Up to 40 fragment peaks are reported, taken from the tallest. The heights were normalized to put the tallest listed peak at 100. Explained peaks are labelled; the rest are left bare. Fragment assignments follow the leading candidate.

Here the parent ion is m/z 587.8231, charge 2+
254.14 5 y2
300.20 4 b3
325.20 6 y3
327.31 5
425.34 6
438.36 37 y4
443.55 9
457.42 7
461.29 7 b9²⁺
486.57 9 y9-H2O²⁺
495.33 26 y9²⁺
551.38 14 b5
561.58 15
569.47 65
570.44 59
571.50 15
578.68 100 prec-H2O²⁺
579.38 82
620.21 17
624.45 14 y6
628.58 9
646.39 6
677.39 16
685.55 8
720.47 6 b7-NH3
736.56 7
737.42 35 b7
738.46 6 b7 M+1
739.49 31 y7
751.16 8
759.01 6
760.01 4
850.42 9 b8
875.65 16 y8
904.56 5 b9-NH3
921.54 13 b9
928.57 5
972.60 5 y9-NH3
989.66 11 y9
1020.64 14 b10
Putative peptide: NANK[Label:13C(6)15N(2)]DADIAVK[Label:13C(6)15N(2)]
P(correct): 99%
Modified residues: a heavy SILAC label on K4 and a heavy SILAC label on K11
Formula: C36[13C]12H83N11[15N]4O18
Calculated monoisotopic mass: 1173.6324 Da
Precursor error: -0.7 ppm
Backbone bonds with an ion: 8 of 10
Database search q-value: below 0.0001
Source protein: Glutamate synthase, large subunit (gltB, A0A0H3KEH4)
Protein positions: 986-996
Neutral mass: 1173.632 Da
Residues the ladder does not order: N1-A2, A6-D7

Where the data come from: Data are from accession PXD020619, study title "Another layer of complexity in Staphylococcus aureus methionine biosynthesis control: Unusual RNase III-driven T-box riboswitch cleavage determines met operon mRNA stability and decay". Sampled organism(s): Staphylococcus aureus subsp. aureus str. Newman. Digestion enzyme: trypsin. The fragment scans are low resolution (about ±0.5 m/z).